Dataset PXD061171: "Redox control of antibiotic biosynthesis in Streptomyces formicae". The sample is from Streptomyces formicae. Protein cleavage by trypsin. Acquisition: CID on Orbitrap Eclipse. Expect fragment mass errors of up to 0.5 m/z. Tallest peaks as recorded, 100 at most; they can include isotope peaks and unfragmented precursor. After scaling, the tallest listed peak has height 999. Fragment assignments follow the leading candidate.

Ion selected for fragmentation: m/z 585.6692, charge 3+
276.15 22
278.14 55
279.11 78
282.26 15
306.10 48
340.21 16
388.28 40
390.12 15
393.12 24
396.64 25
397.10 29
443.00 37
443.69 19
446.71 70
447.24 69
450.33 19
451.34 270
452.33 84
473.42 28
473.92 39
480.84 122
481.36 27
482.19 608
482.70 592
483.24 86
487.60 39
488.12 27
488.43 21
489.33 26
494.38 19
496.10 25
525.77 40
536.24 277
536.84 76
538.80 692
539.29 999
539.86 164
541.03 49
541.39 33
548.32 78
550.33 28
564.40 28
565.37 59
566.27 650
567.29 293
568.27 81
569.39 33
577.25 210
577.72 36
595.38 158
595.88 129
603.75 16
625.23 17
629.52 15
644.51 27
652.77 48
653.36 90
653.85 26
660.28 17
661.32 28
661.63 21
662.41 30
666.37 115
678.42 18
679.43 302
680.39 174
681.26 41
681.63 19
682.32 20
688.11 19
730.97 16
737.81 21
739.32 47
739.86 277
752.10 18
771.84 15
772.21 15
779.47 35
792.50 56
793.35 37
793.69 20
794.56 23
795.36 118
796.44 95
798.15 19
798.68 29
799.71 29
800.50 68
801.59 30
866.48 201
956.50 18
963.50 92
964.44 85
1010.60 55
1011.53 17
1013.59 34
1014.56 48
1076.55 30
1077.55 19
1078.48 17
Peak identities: 451.34 = y1 +K[TMTpro], 679.43 = y3 +LD, 792.50 = y4 +L, 480.84 = y6^2 +PA, 795.36 = b5, 446.71 = b6^2 +P, 963.50 = b7 +A, 482.19 = b7^2, 1076.55 = b8 +L, 538.80 = b8^2, 595.38 = b9^2 +L, 548.32 = y2-H2O, 662.41 = y3-NH3, 566.27 = y2 or y8^2, 680.39 = y3 iso1, 793.35 = y4 iso1, 1077.55 = b8 iso1
Top candidate: [TMTpro]-FGDGNPALLDK[TMTpro]
Confidence: 0.99
Explained intensity: 38%; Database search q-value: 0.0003; Source protein: Oligopeptide ABC transporter, periplasmic oligopeptide-binding protein OppA (KY5_5861c, A0A291QGP2); Protein's organism: Streptomyces formicae; Order taken from the database: F1-N5